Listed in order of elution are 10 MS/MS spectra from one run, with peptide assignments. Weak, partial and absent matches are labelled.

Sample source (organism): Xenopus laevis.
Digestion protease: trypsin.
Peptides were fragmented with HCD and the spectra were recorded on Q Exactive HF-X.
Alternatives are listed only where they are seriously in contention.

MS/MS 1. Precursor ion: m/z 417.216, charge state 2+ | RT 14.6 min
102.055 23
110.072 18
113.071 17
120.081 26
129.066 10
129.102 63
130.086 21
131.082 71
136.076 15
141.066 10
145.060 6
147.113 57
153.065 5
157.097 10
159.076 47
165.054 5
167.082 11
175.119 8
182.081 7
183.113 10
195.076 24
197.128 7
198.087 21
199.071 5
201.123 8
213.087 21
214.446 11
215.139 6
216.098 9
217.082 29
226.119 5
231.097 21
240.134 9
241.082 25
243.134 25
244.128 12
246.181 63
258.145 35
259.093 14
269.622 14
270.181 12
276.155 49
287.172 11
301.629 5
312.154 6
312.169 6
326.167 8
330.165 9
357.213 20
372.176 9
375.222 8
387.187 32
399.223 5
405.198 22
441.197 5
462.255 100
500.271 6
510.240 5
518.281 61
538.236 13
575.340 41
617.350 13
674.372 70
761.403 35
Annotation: 147.11 is y1 +K | 246.18 is y2 +V | 375.22 is y3 +E | 462.26 is y4 +S | 575.34 is y5 +I | 259.09 is b2 +EE | 372.18 is b3 +I | 129.10 is y1-H2O | 130.09 is y1-NH3 | 357.21 is y3-H2O | 241.08 is b2-H2O | 441.20 is b4-H2O | 102.06 is a1 | 231.10 is a2 | 312.15 is internal EIS-H2O | 330.17 is internal EIS
Leading candidate: EEISEVK - fairly high
Modifications: none; Chemical formula: C35H60N8O15; Monoisotopic mass: 832.4178 Da; Intensity explained: 36%; Bond coverage: 5 of 6; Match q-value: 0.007

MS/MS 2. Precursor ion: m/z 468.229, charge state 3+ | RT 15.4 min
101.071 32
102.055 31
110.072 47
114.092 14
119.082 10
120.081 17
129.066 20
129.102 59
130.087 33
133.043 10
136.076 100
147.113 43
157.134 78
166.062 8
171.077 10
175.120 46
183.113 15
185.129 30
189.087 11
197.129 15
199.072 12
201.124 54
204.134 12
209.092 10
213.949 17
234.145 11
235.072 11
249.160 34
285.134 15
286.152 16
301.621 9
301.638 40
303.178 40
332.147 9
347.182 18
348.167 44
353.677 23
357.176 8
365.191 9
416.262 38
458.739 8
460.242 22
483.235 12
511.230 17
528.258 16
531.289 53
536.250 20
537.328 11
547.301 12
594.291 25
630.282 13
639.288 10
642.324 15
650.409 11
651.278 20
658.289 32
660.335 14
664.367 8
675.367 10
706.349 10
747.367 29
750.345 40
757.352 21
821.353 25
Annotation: 175.12 is y1 +R | 303.18 is y2 +Q | 416.26 is y3 +I | 531.29 is y4 +D | 660.34 is y5 +E | 747.37 is y6 +S | 365.19 is b3 +QVH | 528.26 is b4 +Y | 286.15 is y2-NH3 | 642.32 is y5-H2O | 347.18 is b3-H2O | 348.17 is b3-NH3 | 511.23 is b4-NH3 | 639.29 is b5-NH3 | 101.07 is a1 | 357.18 is internal DIQ | 102.06 is Imm-E | 110.07 is Imm-H | 136.08 is Imm-Y
Leading candidate: QVHYQSEDIQR - high
Modifications: none; Chemical formula: C59H91N19O21; Monoisotopic mass: 1401.6637 Da; Intensity explained: 39%; Bond coverage: 8 of 10; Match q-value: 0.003

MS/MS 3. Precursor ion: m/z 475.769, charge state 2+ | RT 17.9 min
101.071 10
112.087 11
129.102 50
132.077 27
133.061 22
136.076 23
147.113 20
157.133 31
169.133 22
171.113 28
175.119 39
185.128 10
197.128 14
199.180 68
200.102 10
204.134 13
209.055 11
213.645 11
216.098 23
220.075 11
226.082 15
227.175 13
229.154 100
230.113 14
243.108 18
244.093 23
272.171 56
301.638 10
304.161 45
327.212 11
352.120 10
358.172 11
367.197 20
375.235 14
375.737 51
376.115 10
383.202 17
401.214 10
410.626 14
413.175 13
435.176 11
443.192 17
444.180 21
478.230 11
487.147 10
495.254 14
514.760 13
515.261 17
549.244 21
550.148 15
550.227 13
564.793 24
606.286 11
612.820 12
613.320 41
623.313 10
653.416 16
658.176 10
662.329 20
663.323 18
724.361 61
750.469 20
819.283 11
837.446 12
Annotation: no ion series assigned
Leading candidate: no peptide assigned

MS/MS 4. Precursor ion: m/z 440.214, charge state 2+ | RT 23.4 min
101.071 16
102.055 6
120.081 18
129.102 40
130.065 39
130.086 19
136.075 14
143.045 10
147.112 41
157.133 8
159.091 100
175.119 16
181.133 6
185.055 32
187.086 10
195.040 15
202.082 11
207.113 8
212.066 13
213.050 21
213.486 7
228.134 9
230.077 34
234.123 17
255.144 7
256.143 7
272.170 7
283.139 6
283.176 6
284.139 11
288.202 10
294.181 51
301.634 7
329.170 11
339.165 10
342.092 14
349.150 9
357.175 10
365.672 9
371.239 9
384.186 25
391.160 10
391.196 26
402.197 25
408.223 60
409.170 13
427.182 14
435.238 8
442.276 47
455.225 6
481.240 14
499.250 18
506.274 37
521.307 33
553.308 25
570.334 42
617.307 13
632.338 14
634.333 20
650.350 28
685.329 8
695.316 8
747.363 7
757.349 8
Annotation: 147.11 is y1 +K | 294.18 is y2 +F | 408.22 is y3 +N | 521.31 is y4 +L | 650.35 is y5 +E | 230.08 is b2 +DN | 129.10 is y1-H2O | 130.09 is y1-NH3 | 391.20 is y3-NH3 | 632.34 is y5-H2O | 747.36 is y6-NH3 | 212.07 is b2-H2O | 213.05 is b2-NH3 | 342.09 is b3-NH3 | 202.08 is a2 | 339.17 is internal NEL-H2O | 357.18 is internal NEL | 102.06 is Imm-E | 120.08 is Imm-F
Leading candidate: DNELNFK - fairly high
Modifications: none; Chemical formula: C38H58N10O14; Monoisotopic mass: 878.4134 Da; Intensity explained: 38%; Bond coverage: 5 of 6; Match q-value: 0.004; Protein match: Protein S100-A13-like (LOC121397602, A0A8J1LLX8)

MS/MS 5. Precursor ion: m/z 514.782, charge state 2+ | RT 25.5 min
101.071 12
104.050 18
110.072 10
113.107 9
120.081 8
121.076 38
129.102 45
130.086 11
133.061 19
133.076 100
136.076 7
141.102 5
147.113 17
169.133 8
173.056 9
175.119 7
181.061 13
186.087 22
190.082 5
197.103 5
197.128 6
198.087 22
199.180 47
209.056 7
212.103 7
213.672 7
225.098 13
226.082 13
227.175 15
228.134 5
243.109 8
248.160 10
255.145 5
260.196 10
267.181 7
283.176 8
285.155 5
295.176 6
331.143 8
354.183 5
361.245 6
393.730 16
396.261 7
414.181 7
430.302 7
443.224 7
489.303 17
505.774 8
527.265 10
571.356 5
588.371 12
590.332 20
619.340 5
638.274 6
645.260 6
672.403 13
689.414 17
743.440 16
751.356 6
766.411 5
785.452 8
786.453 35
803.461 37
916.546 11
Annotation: 147.11 is y1 +K | 260.20 is y2 +I | 430.30 is y4 +GI | 590.33 is y5 +C(+57.02) | 786.45 is y7 +PV | 393.73 is y7^2+ | 243.11 is b2 +QN | 129.10 is y1-H2O | 130.09 is y1-NH3 | 225.10 is b2-H2O | 226.08 is b2-NH3 | 638.27 is b6-H2O | 751.36 is b7-H2O | 101.07 is a1 | 505.77 is precursor-H2O^2+ | 331.14 is internal C(+57.02)GI | 414.18 is internal PVC(+57.02)G | 527.27 is internal PVC(+57.02)GI
Leading candidate: QNPVC(+57.02)GIIK - fairly high
Modifications: carbamidomethylation on C5; Chemical formula: C44H77N13O13S; Monoisotopic mass: 1027.5485 Da; Intensity explained: 29%; Bond coverage: 5 of 8; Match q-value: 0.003

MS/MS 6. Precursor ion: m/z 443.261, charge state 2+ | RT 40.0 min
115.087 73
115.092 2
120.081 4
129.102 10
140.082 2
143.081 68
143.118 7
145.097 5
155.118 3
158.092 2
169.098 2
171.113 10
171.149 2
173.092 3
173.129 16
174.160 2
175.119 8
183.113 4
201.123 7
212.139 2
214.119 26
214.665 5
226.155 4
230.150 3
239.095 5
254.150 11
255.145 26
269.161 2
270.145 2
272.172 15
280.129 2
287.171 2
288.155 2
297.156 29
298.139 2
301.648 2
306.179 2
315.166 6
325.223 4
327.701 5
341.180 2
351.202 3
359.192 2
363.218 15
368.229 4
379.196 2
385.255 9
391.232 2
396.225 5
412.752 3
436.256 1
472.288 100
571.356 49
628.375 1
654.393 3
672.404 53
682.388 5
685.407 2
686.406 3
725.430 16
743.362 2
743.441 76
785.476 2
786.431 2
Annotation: 175.12 is y1 +R | 272.17 is y2 +P | 385.26 is y3 +L | 472.29 is y4 +S | 571.36 is y5 +V | 315.17 is b3 +VSQ | 158.09 is y1-NH3 | 255.15 is y2-NH3 | 368.23 is y3-NH3 | 682.39 is y6-NH3 | 169.10 is b2-H2O | 297.16 is b3-H2O | 298.14 is b3-NH3 | 396.23 is b4-H2O | 287.17 is a3
Leading candidate: VSQVSLPR - medium

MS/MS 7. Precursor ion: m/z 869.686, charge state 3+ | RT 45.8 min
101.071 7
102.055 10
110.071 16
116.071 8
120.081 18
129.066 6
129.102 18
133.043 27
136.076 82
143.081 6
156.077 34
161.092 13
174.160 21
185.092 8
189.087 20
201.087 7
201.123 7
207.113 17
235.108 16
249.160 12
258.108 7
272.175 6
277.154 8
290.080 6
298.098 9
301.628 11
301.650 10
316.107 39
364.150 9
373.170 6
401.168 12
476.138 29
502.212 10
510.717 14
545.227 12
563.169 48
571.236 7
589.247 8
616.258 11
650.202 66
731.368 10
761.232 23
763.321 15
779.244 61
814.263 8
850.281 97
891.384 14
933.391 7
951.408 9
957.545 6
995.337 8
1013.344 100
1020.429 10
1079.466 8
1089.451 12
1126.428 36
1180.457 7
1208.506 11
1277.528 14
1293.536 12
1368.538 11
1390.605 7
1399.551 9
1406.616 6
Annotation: no ion series assigned
Leading candidate: no reliable match

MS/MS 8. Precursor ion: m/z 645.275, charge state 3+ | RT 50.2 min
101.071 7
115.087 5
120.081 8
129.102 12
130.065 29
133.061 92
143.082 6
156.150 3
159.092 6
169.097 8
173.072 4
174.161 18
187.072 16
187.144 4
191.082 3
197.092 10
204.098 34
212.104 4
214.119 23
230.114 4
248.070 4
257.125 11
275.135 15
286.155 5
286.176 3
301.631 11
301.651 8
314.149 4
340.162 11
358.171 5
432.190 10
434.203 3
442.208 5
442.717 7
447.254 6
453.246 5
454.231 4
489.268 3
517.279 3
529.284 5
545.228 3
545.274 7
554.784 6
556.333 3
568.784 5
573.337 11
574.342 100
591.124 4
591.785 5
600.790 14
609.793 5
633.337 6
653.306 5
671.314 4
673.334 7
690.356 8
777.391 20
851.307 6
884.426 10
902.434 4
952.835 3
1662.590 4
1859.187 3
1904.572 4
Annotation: no ion series assigned
Leading candidate: unknown

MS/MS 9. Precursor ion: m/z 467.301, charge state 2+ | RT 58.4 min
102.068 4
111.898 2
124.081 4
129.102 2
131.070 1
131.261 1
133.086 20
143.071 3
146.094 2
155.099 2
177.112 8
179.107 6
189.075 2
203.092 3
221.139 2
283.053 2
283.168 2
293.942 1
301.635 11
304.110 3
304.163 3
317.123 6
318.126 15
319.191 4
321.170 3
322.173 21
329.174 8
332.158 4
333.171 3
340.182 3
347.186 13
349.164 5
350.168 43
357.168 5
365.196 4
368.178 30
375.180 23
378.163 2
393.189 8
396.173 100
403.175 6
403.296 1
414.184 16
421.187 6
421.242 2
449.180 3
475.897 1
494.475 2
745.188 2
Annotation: no ion series assigned
Leading candidate: none found

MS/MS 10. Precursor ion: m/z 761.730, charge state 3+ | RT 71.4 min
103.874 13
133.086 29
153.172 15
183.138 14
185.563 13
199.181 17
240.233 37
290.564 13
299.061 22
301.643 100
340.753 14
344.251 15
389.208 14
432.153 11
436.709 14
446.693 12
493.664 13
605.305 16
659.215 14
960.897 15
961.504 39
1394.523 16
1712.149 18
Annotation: no ion series assigned
Leading candidate: no confident match